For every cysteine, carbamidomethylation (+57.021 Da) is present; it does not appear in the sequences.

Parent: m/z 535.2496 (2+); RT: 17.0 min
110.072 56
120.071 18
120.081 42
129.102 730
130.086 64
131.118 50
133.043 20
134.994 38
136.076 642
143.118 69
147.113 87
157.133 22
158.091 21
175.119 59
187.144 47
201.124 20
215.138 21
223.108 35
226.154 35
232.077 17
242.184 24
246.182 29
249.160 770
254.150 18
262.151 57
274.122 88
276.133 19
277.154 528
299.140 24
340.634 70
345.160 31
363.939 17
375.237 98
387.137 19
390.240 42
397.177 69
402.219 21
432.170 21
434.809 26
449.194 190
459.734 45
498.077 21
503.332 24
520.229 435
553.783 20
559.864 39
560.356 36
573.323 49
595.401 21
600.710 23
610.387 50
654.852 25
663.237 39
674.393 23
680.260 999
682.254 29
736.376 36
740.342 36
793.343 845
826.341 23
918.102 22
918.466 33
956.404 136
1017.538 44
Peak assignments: 175.119 -> y1, 449.194 -> y4, 520.229 -> y5, 680.260 -> y6, 340.634 -> y6++, 793.343 -> y7, 397.177 -> y7++, 956.404 -> y8, 277.154 -> b2, 390.240 -> b3, 158.091 -> y1-NH3, 432.170 -> y4-NH3, 663.237 -> y6-NH3, 249.160 -> a2, 232.077 -> internal-CA, 274.122 -> internal-IC, 345.160 -> internal-ICA, 133.043 -> C(cam) immonium, 136.076 -> Y immonium
Proposed peptide: LYICAGCGR (confidence 99%)
Formula: C44H72N14O13S2
Calculated monoisotopic mass: 1068.4845 Da
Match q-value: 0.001
Protein's organism: Homo sapiens

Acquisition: The analysed material came from Homo sapiens. Sample details: material: cell lysate affinity pull-down. Proteolysis was carried out with trypsin. MS instrument: Q Exactive Plus | fragmentation: HCD.